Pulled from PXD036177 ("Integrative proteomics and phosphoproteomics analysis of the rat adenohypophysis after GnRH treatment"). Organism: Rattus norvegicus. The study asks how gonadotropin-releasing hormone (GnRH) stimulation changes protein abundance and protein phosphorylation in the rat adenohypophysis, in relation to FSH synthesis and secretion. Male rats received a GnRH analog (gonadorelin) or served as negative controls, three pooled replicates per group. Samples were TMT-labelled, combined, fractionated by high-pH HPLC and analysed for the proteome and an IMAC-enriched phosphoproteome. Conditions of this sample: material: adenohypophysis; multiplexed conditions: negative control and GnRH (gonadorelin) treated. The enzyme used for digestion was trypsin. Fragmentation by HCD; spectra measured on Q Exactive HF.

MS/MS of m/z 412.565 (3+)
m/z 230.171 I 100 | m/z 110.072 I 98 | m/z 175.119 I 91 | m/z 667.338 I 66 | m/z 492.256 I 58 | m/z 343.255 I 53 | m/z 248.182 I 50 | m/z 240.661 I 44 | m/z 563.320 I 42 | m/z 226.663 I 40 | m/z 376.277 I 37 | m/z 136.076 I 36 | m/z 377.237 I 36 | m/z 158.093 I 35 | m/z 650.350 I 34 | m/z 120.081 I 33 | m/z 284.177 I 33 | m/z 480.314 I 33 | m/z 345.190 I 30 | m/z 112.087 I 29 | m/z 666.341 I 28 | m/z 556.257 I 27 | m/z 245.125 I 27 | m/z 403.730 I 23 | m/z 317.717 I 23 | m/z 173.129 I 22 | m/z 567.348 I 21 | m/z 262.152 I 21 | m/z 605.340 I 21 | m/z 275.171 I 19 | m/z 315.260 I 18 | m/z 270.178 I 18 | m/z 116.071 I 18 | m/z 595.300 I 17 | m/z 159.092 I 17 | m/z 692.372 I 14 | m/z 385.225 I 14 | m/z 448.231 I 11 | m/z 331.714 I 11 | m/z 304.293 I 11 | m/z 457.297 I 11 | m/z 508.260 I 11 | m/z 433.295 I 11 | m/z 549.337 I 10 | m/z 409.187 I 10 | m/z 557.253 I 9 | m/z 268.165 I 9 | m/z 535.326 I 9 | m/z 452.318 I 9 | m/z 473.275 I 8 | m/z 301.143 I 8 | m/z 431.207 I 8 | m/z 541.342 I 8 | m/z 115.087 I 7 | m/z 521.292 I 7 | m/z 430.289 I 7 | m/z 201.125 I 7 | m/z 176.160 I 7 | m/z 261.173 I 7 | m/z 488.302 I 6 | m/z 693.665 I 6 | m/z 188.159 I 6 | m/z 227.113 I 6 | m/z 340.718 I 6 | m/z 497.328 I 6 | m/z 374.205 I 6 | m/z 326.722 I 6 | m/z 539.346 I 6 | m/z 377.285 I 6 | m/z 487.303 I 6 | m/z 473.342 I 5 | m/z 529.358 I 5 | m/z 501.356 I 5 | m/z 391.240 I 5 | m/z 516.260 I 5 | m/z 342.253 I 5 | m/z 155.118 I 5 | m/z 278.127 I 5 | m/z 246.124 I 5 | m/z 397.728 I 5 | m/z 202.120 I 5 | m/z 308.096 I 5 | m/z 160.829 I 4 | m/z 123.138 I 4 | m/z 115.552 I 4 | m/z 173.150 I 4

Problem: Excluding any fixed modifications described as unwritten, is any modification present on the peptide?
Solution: Yes, the peptide carries a TMT 6/10/11-plex tag on the N-terminus and oxidation on M6.

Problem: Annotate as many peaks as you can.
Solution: {"y1": 175.12, "y2": 262.15, "y3": 409.19, "y4": 556.26, "b1": 343.26, "b2": 480.31, "b2++": 240.66, "b3": 567.35, "b3++": 284.18, "b4++": 340.72, "y1-NH3": 158.09, "y2-NH3": 245.13, "y3-CH4SO": 345.19, "y4-CH4SO": 492.26, "y5-CH4SO": 605.34, "y6-CH4SO": 692.37, "b3-H2O": 549.34, "b3-H2O++": 275.17, "b4-H2O++": 331.71, "a1": 315.26, "a2": 452.32, "a3": 539.35, "Imm-H": 110.07, "Imm-R-NH3": 112.09, "Imm-F": 120.08, "intact tag": 230.17}

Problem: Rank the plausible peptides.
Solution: [+229.1629]-LHSLFM[+15.9949]SR
Estimated probability: 0.99

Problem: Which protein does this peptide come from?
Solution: SEC23-interacting protein (Sec23ip, A6IA18), residues 559 to 566.

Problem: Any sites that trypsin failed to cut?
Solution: The peptide contains none.

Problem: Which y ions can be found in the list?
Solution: y1, y2, y3 and y4.

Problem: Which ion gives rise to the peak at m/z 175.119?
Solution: It is y1 at m/z 175.119: the last residue (R), charge 1+.